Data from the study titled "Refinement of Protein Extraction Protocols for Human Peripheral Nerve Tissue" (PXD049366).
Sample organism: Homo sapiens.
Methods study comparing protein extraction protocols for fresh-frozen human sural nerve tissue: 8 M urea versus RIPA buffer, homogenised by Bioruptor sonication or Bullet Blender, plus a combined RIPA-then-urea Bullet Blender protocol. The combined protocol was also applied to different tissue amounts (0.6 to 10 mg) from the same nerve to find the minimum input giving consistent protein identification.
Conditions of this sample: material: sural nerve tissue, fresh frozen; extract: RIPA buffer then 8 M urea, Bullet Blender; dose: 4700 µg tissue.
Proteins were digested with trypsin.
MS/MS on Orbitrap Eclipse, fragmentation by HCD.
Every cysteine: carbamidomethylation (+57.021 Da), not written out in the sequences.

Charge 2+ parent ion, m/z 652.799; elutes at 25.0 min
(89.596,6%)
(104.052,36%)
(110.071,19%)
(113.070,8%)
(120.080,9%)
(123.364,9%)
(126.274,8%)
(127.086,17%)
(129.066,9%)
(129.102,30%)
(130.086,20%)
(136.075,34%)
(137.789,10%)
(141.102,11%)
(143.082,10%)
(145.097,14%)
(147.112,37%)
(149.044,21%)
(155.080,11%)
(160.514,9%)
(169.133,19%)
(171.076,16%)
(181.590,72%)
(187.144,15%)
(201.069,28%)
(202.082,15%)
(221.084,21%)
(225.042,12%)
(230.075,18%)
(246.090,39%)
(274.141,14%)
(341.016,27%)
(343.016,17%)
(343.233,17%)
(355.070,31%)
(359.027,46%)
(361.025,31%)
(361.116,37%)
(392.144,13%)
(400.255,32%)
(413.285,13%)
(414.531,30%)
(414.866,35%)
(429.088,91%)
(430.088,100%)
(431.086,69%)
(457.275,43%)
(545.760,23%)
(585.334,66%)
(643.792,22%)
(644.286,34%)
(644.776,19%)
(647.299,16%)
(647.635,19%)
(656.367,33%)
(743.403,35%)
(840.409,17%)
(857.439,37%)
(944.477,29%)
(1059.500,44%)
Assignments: [(147.11, "y(1)+ +K"), (343.23, "y(3)+ +PV"), (400.26, "y(4)+ +G"), (457.28, "y(5)+ +G"), (585.33, "y(7)+ +GA"), (656.37, "y(8)+ +A"), (743.40, "y(9)+ +S"), (857.44, "y(10)+ +N"), (944.48, "y(11)+ +S"), (1059.50, "y(12)+ +D"), (246.09, "b(2)+ +MN"), (361.12, "b(3)+ +D"), (129.10, "y(1)-H2O+"), (130.09, "y(1)-NH3+"), (643.79, "precursor-H2O++"), (644.29, "precursor-NH3++"), (104.05, "M immonium")]
Best candidate: MNDSNSAGAGGPVK (almost certain, 99%)
Modified residues: none | Elemental formula: C51H85N17O21S | Intensity explained: 36% | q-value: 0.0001 | Taxon: Homo sapiens